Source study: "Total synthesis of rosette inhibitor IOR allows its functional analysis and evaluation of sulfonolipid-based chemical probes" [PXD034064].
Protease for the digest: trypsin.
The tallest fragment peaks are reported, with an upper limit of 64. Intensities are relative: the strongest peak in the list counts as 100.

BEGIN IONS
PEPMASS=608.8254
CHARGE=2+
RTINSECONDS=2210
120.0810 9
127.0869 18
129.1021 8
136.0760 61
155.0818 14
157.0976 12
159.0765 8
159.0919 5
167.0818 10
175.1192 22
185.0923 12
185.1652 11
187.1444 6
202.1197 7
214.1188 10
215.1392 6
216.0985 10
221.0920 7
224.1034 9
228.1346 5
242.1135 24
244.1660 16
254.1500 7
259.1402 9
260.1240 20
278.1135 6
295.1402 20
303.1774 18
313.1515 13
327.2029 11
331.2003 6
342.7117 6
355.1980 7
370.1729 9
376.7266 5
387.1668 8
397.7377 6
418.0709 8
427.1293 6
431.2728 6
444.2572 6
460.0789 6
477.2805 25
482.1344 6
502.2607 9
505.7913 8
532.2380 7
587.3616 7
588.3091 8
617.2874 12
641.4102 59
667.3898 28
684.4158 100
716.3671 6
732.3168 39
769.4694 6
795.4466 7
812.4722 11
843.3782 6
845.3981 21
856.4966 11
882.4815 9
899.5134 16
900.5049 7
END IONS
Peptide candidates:
* YGPSQPLK(carb)GAR (moderate)
Observed mass: 1215.636 Da
Assignments: 136.0760: immonium Y, 175.1192: y1, 221.0920: b2, 224.1034: int GPS-H2O, 242.1135: int GPS, 295.1402: int PSQ-H2O, 303.1774: y3, 313.1515: int PSQ, 342.7117: y6^2, 370.1729: int GPSQ, 387.1668: b4-H2O, 587.3616: y5, 667.3898: y6-NH3, 684.4158: y6, 795.4466: y7-NH3, 812.4722: y7, 882.4815: y8-NH3, 899.5134: y8